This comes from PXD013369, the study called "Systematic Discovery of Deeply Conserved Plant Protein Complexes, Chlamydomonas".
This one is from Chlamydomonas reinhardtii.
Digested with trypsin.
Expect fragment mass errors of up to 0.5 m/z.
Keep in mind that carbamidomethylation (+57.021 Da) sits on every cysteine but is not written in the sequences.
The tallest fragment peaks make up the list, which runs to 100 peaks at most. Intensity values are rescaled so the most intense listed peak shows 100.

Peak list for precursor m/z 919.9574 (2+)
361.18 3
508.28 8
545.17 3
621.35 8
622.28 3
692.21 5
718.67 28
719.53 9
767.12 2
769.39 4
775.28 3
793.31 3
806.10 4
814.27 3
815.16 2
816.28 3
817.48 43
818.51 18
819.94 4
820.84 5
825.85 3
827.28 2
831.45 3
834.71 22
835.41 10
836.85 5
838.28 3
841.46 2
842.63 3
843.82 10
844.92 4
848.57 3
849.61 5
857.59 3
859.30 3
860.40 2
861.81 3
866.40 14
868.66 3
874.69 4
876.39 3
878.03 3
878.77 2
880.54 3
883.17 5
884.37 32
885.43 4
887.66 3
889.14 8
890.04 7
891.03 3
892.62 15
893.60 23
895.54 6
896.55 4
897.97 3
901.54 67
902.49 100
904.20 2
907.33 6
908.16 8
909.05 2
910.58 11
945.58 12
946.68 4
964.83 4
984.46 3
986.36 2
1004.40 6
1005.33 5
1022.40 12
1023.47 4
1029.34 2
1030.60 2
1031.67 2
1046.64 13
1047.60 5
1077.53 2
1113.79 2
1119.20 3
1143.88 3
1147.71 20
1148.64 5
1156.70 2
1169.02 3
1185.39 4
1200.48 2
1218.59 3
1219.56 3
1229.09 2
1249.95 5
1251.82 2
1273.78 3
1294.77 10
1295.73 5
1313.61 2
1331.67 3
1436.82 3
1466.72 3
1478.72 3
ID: WADGDFTTQPVLFSVR
Estimated confidence: 0.98
PTMs: none
Chemical formula: C85H123N21O25
Precursor error: +0.2 ppm
Matched intensity: 30%
Precursor neutral mass: 1837.900 Da
Explained peaks:
361.18 → y3
508.28 → y4
545.17 → b5
621.35 → y5
622.28 → y5 13C
692.21 → b6
775.28 → b7-H2O
793.31 → b7
817.48 → y7
818.51 → y7 13C
866.40 → a8
876.39 → b8-H2O
945.58 → y8
946.68 → y8 13C
1004.40 → b9-H2O
1022.40 → b9
1023.47 → b9 13C
1046.64 → y9
1047.60 → y9 13C
1147.71 → y10
1148.64 → y10 13C
1200.48 → b11-H2O
1218.59 → b11
1219.56 → b11 13C
1294.77 → y11
1295.73 → y11 13C
1313.61 → b12-H2O
1331.67 → b12
1466.72 → y13
1478.72 → b13